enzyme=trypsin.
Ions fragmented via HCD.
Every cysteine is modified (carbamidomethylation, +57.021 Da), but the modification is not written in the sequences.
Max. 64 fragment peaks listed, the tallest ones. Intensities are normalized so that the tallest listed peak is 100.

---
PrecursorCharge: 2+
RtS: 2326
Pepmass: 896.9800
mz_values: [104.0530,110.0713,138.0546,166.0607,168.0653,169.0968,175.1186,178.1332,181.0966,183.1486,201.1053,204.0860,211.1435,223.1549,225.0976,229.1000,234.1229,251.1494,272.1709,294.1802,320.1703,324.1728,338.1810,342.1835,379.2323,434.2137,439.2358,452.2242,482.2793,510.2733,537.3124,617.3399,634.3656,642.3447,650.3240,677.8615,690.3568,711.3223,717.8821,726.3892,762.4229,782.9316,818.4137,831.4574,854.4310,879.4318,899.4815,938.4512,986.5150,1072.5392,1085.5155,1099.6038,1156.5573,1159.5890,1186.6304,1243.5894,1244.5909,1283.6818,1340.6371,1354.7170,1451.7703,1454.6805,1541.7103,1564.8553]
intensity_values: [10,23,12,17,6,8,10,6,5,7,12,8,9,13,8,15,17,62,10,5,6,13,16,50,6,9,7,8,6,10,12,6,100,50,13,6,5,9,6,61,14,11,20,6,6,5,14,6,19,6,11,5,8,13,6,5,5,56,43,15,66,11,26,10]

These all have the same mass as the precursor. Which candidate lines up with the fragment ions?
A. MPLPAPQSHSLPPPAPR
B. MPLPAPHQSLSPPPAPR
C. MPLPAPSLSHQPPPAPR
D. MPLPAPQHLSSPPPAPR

C

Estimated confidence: 0.99
Peak assignments:
104.0530  imm. M
110.0713  imm. H
169.0968  int. PA
175.1186  y1
183.1486  int. PL-CO
201.1053  a2
211.1435  int. PL
225.0976  int. SH
229.1000  b2
272.1709  y2
320.1703  int. LSH-H2O
324.1728  b3-H2O
338.1810  int. LSH
342.1835  b3
379.2323  int. PLPA
439.2358  b4
482.2793  a5
510.2733  b5
537.3124  y5
617.3399  y6-NH3
634.3656  y6
642.3447  y12++
650.3240  int. PSLSHQ
677.8615  y13++
717.8821  y14-NH3++
726.3892  y14++
762.4229  y7
782.9316  y15++
831.4574  y16++
899.4815  y8
986.5150  y9
1099.6038  y10
1159.5890  b11
1186.6304  y11
1283.6818  y12
1354.7170  y13
1451.7703  y14
1564.8553  y15